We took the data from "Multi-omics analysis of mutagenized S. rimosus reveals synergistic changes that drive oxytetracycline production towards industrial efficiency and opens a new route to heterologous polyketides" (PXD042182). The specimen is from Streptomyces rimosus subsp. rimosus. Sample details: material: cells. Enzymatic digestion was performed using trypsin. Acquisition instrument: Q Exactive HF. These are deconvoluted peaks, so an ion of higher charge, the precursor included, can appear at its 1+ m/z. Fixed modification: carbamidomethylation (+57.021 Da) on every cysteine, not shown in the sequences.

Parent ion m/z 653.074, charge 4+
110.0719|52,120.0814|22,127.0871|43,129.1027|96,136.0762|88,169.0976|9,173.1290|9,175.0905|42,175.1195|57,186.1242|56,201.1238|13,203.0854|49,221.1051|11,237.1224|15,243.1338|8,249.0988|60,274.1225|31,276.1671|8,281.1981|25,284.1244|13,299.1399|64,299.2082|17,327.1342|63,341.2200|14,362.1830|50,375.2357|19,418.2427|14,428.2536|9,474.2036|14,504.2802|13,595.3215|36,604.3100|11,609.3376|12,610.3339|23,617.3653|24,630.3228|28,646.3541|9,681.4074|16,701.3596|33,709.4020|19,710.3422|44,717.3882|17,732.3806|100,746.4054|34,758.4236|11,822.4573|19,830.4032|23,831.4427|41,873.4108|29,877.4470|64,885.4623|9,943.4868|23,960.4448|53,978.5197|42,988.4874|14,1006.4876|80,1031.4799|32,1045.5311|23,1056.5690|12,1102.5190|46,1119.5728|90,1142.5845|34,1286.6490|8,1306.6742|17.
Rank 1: EVRPQVLVTYDDNGGYGHPDHIK 0.60
Measured neutral mass: 2608.267 Da
Fragment annotation: y1-H2O (129.1027); imm(Y) (136.0762); y9-NH3 (1006.4876); imm(H) (110.0719); y6 (746.4054); b5 (610.3339); b6 (709.4020); a6 (681.4074); a2 (201.1238); y5 (609.3376)